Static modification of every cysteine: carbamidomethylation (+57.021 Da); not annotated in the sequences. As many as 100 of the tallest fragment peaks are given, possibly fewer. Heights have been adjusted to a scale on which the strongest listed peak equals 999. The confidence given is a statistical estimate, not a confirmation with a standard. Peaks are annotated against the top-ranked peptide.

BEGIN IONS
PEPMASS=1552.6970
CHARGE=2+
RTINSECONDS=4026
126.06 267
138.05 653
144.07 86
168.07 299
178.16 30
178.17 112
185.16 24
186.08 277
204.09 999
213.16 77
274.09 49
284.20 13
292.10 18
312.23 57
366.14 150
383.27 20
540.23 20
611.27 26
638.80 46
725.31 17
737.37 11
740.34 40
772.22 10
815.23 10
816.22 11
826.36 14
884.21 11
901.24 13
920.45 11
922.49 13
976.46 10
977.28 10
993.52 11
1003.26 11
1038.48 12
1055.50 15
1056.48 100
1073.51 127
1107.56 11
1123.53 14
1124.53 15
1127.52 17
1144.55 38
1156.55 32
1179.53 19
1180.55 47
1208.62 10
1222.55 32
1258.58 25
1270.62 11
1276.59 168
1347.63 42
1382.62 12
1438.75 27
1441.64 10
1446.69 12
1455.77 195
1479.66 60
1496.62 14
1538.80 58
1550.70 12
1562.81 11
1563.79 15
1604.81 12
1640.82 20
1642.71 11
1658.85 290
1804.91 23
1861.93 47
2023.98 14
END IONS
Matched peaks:
| m/z | ion |
|---|---|
| 976.46 | y9 |
| 1073.51 | y10 +P |
| 1144.55 | y11 +A |
| 213.16 | b2 +VL |
| 312.23 | b3 +V |
| 383.27 | b4 +A |
| 922.49 | b9 |
| 993.52 | b10 +A |
| 1107.56 | b11 +N |
| 1208.62 | b12 +T |
| 1055.50 | y10-H2O |
| 1056.48 | y10-NH3 |
| 1127.52 | y11-NH3 |
| 185.16 | a2 |
| 138.05 | HexNAc fragment oxonium |
| 144.07 | HexNAc fragment oxonium |
| 168.07 | HexNAc-2H2O oxonium |
| 186.08 | HexNAc-H2O oxonium |
| 204.09 | HexNAc oxonium |
| 366.14 | HexHexNAc oxonium |
| 1455.77 | Y0 |
| 1658.85 | Y1 |
| 1804.91 | Y1+Fuc |
| 1861.93 | Y2 |
| 2023.98 | Y3 |
| 284.20 | int LVA |
| 540.23 | int PPSEE |
| 611.27 | int PPSEEA |
Suggested sequence: VLVAPPSEEANTTK carrying about 1648 Da of N-glycan of unsettled composition, taking the precursor as the M+1 isotope peak (90%)

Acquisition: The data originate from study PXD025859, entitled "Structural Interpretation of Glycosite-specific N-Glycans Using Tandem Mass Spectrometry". Experimental condition: organism: Mus musculus; material: brain; treatment: untreated; extract: C18 desalting, MAX then HILIC glycopeptide enrichment. Proteins were cut into peptides with trypsin. How were the spectra acquired? On Orbitrap Fusion Lumos, using HCD.